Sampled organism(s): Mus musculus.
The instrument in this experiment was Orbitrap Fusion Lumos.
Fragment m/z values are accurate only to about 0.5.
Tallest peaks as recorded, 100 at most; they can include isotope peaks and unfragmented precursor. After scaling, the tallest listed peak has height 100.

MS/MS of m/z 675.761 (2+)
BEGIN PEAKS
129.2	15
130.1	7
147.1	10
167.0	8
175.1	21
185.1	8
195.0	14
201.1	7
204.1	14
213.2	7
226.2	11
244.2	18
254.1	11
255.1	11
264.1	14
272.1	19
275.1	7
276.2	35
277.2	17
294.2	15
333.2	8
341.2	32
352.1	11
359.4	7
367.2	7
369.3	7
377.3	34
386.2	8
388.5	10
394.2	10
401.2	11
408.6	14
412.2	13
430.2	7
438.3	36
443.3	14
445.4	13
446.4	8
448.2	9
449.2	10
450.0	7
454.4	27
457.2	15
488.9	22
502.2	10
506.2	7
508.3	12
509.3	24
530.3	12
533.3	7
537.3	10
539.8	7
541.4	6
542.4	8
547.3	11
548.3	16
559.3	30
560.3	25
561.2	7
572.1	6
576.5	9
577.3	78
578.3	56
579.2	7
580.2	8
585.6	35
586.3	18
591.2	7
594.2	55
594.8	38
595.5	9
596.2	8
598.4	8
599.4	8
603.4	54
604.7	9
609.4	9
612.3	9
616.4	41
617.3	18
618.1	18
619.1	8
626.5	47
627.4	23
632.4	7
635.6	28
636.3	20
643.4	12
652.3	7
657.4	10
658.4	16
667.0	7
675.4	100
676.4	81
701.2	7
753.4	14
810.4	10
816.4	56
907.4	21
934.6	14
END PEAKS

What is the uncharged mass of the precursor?
1349.507 Da, found by subtracting 1.00728 from the m/z and multiplying the difference by 2.

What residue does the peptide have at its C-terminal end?
Arginine (R)

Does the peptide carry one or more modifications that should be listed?
Yes. The peptide carries the following: oxidation on M2 and phosphorylation on S3.

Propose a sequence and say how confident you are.
#1 EM(+15.99)S(+79.97)PGHGPGETR [confident]

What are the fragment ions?
* 175.1 = y1
* 276.2 = y2
* 377.3 = y7++
* 454.4 = y9++
* 559.3 = y5
* 580.2 = b5-H2O
* 616.4 = y6
* 617.3 = y6 isotope
* 626.5 = precursor-H3PO4++
* 667.0 = precursor-H2O++
* 753.4 = y7
* 810.4 = y8
* 907.4 = y9

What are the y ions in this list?
y1, y2, y5, y6, y7, y8 and y9.

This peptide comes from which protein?
Band 4.1-like protein 2 (Epb41l2, O70318), residues 696 to 707.

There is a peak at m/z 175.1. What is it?
m/z 175.1 corresponds to y1, i.e. the last residue (R), charge 1+.